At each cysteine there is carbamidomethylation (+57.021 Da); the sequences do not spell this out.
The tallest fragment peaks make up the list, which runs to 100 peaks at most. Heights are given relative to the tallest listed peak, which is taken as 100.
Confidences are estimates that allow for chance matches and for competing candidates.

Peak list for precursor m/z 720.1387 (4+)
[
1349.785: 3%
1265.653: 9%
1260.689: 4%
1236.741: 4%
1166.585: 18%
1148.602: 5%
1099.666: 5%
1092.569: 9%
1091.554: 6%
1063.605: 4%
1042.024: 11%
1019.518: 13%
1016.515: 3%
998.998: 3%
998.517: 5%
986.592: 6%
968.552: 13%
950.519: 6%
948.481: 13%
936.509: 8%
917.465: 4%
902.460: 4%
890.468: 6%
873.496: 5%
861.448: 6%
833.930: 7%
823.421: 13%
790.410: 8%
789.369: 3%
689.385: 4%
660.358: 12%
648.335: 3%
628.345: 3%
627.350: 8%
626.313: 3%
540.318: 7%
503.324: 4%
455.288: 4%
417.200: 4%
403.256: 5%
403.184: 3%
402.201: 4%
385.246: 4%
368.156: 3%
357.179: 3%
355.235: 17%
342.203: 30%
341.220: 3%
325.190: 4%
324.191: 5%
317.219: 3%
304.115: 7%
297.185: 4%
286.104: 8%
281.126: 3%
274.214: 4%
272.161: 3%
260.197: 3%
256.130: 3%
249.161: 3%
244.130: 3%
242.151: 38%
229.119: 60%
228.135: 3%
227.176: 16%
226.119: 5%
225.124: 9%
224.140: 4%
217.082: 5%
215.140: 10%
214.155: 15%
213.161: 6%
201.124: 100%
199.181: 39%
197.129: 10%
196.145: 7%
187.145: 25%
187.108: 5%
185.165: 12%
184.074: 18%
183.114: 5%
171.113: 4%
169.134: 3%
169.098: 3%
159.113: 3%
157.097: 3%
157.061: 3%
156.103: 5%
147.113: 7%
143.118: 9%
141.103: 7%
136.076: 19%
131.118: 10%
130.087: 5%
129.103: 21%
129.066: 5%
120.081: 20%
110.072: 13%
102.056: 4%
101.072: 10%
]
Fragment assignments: 147.113 y1 +K; 260.197 y2 +L; 403.256 y3 +E(+14.02); 540.318 y4 +H; 627.350 y5 +S; 790.410 y6 +Y; 861.448 y7 +A; 948.481 y8 +S; 1019.518 y9 +A; 1166.585 y10 +F; 1265.653 y11 +V; 833.930 y15^2+; 890.468 y16^2+ +I; 998.517 y18^2+ +SE; 1042.024 y19^2+ +S; 1091.554 y20^2+ +V; 229.119 b2 +DI; 342.203 b3 +I; 455.288 b4 +L; 129.103 y1-H2O; 130.087 y1-NH3; 385.246 y3-H2O; 324.191 b3-H2O; 201.124 a2; 159.113 int. VS-CO; 169.098 int. VS-H2O; 185.165 int. IV-CO; 187.108 int. VS; 187.145 int. IT-CO; 197.129 int. IT-H2O; 199.181 int. II-CO; 213.161 int. IV; 214.155 int. LQ-CO; 215.140 int. IT; 217.082 int. SE; 227.176 int. II; 242.151 int. LQ; 244.130 int. DK; 272.161 int. ITG; 281.126 int. HE(+14.02); 286.104 int. SSE-H2O; 304.115 int. SSE; 341.220 int. QIV; 355.235 int. ILQ; 368.156 int. SHE(+14.02); 402.201 int. TGDK; 403.184 int. VSSE; 417.200 int. SSEI; 101.072 Imm-Q; 102.056 Imm-E; 110.072 Imm-H; 120.081 Imm-F; 136.076 Imm-Y
Best match: DIILQIVSSEITGDKVFASAYSHE(+14.02)LK
Confidence: fairly confident, 90%
PTMs: methylation on E24; Theoretical neutral mass: 2876.5171 Da; Mass error: +3.0 ppm; Protein match: Large ribosomal subunit protein uL18 (rpl-5, O59953); Residues: 59-84

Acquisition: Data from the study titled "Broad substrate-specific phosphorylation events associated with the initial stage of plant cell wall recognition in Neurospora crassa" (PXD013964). The sample material stems from Neurospora crassa. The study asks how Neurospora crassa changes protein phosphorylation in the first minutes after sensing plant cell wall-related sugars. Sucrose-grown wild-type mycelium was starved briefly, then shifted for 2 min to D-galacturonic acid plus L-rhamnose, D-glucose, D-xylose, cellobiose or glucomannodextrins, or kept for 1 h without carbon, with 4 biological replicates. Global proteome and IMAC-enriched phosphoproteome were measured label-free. Recorded for this sample: strain: FGSC 2489; genotype: wild type; medium: Vogel's salts, pre-grown on 2% sucrose; treatment: cellobiose; dose: 0.5%; time: 2 minute. Protein cleavage by trypsin. Acquisition instrument: Q Exactive.